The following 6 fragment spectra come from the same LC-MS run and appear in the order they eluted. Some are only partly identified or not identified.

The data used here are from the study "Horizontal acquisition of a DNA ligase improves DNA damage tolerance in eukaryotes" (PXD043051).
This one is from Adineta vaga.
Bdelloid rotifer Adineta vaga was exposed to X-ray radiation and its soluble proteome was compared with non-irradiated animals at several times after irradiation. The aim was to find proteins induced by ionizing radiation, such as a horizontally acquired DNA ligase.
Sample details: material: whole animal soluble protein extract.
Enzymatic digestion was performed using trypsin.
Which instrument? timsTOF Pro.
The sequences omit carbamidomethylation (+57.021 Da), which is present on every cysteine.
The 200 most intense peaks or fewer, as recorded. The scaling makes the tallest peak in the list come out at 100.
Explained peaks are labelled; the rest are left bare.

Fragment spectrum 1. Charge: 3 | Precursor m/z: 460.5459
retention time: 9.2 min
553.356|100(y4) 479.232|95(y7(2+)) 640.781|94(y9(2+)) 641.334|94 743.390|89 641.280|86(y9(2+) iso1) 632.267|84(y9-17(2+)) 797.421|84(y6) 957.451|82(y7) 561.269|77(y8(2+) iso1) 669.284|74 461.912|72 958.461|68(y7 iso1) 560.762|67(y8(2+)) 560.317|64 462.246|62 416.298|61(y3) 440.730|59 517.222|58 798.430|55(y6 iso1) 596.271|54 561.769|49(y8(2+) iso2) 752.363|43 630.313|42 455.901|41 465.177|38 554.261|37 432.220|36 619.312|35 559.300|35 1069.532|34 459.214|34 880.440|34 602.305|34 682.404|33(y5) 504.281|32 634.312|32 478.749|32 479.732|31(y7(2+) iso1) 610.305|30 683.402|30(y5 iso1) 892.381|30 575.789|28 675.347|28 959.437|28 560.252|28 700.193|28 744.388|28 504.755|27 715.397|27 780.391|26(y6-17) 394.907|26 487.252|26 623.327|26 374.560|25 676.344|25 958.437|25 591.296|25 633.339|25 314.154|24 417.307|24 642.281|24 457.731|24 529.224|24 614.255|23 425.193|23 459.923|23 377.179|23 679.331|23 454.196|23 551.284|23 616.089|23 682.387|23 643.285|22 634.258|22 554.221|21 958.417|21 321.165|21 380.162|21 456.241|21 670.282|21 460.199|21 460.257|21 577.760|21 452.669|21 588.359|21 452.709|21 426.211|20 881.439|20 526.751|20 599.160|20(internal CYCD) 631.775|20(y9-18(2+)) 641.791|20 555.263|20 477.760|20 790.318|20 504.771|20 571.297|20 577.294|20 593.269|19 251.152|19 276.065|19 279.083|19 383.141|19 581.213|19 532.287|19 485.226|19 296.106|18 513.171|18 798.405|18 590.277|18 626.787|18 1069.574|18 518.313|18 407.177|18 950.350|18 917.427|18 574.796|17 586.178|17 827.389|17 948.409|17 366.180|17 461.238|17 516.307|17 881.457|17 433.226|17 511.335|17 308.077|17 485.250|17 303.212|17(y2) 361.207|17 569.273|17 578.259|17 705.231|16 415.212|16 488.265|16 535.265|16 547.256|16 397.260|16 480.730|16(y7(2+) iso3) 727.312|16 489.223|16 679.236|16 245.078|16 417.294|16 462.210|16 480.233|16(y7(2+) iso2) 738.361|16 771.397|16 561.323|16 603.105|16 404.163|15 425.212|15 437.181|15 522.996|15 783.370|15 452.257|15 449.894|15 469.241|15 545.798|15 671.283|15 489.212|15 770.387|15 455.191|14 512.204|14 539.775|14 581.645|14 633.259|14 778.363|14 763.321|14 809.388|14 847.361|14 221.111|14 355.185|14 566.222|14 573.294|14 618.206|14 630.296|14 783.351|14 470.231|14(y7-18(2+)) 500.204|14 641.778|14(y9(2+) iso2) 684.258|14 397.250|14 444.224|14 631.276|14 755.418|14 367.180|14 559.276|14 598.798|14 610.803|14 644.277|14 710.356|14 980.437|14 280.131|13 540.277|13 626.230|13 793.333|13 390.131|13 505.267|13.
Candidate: VCYCDEHIKR [98%]
Modified residues: only the fixed ones | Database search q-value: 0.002

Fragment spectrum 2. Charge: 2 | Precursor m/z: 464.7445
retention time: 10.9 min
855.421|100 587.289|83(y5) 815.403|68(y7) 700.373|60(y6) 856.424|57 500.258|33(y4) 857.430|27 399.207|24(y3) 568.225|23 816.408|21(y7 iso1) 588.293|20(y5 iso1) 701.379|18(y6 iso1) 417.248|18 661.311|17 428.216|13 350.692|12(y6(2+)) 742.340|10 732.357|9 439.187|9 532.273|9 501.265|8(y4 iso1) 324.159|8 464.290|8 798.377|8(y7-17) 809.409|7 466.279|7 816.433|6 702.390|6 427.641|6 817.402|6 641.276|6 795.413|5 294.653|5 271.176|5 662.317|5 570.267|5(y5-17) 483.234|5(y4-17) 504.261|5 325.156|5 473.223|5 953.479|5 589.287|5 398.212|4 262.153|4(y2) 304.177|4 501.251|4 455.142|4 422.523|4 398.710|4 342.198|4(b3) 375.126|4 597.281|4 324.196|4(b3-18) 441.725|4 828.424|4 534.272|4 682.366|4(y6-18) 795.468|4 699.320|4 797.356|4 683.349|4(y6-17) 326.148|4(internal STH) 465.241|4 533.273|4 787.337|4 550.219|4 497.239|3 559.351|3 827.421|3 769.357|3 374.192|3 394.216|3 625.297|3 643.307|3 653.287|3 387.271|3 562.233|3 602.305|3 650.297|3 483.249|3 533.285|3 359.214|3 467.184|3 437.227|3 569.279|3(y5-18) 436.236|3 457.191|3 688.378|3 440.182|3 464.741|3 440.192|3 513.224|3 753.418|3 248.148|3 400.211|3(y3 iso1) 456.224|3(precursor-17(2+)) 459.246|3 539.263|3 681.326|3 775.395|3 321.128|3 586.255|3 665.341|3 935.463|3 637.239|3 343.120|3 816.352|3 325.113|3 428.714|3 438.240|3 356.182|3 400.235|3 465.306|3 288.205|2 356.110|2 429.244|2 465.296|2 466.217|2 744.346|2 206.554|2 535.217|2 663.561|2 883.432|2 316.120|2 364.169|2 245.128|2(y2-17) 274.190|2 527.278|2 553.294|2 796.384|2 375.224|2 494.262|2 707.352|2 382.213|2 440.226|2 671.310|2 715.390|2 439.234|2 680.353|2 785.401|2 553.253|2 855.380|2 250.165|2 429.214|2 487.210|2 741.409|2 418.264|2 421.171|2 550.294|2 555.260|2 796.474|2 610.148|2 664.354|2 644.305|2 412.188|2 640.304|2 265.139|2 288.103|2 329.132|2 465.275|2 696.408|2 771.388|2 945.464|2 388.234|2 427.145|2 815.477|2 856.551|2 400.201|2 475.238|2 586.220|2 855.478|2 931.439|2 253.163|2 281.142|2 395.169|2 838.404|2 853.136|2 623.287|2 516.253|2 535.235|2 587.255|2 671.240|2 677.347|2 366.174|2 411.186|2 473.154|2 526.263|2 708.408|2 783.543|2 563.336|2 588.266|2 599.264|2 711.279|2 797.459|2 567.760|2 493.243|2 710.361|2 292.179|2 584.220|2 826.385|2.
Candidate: LDLSTHSR [95%]
Modified residues: none | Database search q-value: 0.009

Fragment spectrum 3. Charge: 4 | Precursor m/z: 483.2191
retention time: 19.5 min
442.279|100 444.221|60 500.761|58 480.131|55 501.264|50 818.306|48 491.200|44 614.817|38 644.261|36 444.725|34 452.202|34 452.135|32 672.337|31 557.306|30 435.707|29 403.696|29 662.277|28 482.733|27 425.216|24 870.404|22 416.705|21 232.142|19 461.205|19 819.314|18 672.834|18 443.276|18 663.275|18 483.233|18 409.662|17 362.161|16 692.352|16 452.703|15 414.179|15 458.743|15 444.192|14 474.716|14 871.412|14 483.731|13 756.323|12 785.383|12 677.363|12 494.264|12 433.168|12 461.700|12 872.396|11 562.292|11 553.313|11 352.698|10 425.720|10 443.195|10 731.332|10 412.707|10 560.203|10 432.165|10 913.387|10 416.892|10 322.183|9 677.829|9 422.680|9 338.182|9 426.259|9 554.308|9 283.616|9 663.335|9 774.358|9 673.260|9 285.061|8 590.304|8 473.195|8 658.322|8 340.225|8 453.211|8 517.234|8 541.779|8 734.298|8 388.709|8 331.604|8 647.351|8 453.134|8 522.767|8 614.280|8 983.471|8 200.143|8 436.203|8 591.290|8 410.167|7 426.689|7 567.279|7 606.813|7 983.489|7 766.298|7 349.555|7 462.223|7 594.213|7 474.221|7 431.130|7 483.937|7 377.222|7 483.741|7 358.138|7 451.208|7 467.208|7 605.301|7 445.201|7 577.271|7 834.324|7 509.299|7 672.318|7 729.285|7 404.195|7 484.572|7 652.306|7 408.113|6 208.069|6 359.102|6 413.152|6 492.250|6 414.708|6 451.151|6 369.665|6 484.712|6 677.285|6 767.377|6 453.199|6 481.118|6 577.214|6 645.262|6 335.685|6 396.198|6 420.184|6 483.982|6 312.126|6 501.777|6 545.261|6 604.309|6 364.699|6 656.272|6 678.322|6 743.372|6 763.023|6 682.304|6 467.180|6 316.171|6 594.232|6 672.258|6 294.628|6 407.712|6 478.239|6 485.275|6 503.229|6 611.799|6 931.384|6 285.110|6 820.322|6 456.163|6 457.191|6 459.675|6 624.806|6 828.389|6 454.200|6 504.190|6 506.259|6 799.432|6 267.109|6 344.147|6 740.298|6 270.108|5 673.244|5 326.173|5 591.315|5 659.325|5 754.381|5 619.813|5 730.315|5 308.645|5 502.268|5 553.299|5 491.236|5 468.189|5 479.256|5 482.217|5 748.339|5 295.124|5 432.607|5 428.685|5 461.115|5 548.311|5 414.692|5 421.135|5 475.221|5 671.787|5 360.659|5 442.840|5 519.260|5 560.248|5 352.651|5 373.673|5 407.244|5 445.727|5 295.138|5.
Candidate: not identified

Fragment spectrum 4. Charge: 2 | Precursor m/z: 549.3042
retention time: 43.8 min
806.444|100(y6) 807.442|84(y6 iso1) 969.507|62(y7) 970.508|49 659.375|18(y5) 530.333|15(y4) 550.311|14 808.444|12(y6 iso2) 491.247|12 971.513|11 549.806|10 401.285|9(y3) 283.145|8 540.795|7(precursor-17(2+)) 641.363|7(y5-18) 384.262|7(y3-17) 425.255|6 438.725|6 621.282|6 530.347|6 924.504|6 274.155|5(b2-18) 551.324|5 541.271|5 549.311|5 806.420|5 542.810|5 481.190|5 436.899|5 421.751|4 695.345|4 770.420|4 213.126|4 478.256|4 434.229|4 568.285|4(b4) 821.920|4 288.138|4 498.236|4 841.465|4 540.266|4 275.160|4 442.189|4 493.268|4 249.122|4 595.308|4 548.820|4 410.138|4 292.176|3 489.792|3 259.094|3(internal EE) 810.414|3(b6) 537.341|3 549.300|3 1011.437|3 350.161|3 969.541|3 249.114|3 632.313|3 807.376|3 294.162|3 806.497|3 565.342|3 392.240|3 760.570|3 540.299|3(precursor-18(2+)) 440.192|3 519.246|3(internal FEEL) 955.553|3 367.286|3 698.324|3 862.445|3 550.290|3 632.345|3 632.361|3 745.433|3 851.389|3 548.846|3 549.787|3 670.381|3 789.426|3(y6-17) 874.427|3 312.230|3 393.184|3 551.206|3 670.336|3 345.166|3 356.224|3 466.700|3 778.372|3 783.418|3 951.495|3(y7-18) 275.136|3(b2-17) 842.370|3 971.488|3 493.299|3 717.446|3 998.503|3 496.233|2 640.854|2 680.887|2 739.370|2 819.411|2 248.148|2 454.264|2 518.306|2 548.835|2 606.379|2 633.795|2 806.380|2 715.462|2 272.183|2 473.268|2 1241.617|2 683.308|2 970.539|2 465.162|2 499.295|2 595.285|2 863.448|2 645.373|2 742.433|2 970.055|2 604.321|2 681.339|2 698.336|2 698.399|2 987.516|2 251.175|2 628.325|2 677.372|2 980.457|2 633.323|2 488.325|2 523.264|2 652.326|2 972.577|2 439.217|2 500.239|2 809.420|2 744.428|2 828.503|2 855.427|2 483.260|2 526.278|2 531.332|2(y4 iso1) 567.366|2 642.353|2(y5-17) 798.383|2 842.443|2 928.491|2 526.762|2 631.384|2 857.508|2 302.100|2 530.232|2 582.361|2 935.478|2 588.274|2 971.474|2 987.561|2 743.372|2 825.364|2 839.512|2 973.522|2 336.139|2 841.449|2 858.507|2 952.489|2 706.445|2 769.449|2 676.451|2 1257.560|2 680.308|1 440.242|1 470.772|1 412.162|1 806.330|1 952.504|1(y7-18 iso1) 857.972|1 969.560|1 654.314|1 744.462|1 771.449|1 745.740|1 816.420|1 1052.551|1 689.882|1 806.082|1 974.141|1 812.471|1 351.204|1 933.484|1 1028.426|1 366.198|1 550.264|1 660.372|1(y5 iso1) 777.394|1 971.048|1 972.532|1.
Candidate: KYFEELLR [95%]
Modified residues: none | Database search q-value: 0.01

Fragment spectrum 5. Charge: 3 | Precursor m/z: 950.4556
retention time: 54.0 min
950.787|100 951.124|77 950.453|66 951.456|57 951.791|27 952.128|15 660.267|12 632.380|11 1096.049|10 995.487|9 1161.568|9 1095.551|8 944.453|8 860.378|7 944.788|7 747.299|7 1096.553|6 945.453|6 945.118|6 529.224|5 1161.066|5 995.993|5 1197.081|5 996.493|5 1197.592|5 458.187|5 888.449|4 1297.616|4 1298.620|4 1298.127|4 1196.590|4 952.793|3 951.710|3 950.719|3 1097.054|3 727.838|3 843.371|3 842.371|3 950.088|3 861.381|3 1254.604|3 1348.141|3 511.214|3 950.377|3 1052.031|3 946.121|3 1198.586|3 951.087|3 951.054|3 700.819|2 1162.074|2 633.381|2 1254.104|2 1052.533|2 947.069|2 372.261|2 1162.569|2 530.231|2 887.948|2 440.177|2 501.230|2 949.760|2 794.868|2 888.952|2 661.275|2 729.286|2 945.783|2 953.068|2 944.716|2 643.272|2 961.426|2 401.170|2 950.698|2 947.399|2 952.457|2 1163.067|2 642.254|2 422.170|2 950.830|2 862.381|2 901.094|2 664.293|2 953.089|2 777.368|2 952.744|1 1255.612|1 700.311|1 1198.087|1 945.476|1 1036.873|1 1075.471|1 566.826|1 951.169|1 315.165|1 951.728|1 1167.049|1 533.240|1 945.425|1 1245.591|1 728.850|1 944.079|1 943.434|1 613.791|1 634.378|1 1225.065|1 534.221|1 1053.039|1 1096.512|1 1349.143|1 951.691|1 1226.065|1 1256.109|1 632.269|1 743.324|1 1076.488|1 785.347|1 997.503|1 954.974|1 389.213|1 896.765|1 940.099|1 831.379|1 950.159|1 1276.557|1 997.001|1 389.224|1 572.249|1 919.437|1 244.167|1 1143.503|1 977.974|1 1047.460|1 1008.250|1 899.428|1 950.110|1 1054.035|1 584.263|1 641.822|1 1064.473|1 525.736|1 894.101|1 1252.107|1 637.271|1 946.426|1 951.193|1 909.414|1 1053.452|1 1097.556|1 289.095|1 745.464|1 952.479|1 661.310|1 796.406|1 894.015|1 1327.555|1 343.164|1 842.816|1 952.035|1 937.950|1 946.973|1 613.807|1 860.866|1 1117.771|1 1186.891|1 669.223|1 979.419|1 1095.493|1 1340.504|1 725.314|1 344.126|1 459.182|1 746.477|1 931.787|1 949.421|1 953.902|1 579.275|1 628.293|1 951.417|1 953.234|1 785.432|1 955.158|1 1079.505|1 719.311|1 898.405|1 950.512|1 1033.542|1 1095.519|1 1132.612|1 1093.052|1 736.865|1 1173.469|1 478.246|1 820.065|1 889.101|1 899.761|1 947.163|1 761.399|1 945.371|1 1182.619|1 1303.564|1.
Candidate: unassigned

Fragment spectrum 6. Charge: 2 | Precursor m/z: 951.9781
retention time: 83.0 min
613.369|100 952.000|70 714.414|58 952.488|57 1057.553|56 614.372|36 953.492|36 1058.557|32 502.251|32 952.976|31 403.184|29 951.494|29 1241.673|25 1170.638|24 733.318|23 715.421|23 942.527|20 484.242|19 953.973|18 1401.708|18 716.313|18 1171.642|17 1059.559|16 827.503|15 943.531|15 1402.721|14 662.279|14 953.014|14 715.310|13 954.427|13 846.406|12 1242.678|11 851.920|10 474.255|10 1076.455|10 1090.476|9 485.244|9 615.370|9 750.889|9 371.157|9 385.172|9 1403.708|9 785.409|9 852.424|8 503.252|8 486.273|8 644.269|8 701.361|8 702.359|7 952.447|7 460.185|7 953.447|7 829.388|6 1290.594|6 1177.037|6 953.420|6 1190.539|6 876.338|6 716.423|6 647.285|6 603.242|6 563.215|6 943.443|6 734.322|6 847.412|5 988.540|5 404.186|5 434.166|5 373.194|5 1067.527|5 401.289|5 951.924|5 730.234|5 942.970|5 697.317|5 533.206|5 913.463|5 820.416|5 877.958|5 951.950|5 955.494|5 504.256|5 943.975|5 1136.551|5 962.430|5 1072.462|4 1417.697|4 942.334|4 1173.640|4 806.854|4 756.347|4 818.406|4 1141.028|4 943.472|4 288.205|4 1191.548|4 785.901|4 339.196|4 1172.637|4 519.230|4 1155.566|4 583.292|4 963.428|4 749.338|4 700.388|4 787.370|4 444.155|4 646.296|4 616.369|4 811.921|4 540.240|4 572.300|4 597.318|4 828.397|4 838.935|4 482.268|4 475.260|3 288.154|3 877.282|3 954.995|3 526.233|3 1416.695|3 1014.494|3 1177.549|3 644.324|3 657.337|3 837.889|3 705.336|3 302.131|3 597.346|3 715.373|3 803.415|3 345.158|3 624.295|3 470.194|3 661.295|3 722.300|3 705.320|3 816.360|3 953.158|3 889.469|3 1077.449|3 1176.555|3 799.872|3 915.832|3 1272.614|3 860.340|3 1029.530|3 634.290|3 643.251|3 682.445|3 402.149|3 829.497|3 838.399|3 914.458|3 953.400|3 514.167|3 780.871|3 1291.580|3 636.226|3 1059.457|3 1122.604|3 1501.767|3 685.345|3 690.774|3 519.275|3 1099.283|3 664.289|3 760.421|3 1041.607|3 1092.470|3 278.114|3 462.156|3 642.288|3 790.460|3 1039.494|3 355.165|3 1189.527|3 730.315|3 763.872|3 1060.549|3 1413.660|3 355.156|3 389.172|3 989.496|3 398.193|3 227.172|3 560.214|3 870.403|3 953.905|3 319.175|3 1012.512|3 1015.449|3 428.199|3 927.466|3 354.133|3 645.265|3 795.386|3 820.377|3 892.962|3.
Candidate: unknown